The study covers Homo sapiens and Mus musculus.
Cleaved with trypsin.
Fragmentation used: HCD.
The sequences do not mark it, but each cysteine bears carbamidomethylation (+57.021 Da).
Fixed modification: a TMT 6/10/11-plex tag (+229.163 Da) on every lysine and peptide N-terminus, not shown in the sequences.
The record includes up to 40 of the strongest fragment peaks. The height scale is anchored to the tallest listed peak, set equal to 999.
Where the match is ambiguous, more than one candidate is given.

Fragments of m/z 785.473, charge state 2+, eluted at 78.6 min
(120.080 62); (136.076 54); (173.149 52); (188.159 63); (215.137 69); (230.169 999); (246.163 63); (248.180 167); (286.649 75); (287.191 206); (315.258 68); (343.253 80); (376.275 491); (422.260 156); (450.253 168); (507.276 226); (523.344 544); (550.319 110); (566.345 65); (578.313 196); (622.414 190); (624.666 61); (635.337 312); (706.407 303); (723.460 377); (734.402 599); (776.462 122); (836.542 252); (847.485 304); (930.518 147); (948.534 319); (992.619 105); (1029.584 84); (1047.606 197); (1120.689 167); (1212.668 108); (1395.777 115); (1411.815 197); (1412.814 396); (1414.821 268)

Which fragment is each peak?
120.080 [Imm-F], 136.076 [Imm-Y], 215.137 [internal-IT], 230.169 [whole tag], 287.191 [b1], 376.275 [y1], 422.260 [a2], 450.253 [b2], 507.276 [b3], 523.344 [y2], 550.319 [a4], 578.313 [b4], 622.414 [y3], 635.337 [b5], 706.407 [a6], 723.460 [y4], 734.402 [b6], 776.462 [precursor-H2O++], 836.542 [y5], 847.485 [b7], 930.518 [b8-H2O], 948.534 [b8], 1029.584 [b9-H2O], 1047.606 [b9], 1120.689 [y9]

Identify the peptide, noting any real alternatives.
GYGAGVITVFK (confidence 0.99)

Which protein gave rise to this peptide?
ADP-ribosylhydrolase ARH3 (Adprs, Q8CG72, Mus musculus), residues 121 to 131.

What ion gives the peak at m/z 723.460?
Peak at m/z 723.460, assigned y4: the last 4 residues (TVFK), charge 1+.

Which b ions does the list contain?
b1, b2, b3, b4, b5, b6, b7, b8 and b9.